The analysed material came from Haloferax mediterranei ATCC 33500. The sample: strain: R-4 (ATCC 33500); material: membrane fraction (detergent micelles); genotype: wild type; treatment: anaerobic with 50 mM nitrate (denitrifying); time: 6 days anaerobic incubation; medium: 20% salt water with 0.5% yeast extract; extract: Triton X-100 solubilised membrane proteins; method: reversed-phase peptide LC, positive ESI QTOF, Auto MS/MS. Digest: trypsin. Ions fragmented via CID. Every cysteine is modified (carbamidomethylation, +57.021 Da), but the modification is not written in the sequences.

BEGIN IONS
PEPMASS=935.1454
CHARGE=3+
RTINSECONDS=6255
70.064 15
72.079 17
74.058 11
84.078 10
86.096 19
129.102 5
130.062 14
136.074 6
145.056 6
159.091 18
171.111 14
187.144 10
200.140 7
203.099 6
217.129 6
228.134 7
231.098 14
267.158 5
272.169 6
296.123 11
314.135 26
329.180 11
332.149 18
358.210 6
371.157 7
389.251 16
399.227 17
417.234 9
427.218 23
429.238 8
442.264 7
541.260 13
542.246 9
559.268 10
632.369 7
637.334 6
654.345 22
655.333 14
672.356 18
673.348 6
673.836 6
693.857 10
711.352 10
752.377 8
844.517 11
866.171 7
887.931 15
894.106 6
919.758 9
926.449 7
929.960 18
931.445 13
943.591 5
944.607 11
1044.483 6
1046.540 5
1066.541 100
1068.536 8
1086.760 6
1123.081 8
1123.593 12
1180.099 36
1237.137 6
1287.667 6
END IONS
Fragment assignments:
389.251	y3 +LTR
1046.540	y8
693.857	y12 2+
887.931	y16 2+
1066.541	y19 2+ +PFI
1123.081	y20 2+ +L
1180.099	y21 2+ +N
231.098	b2 +ET
332.149	b3 +T
559.268	b5 +IN
672.356	b6 +L
314.135	b3-H2O
427.218	b4-H2O
541.260	b5-H2O
542.246	b5-NH3
654.345	b6-H2O
655.333	b6-NH3
752.377	b7-NH3
203.099	a2
200.140	int(IN-CO)
228.134	int(IN)
329.180	int(TIN)
358.210	int(LPF)
442.264	int(TINL)
70.064	imm. P
72.079	imm. V
86.096	imm. L/I
136.074	imm. Y
First choice: ETTINLPFITATDSGPVHLEYDLTR, 0.90
Elemental formula: C125H195N31O42; Monoisotopic mass: 2802.4076 Da; Intensity explained: 59%; Cleavages seen: 9 of 24; Protein: Chaperone protein DnaK (dnaK, Q9HHB9); Residues: 252-276; Stretches of unproven order: E1-T2, P7-I9, T10-D13, S14-V17, H18-D22, L23-R25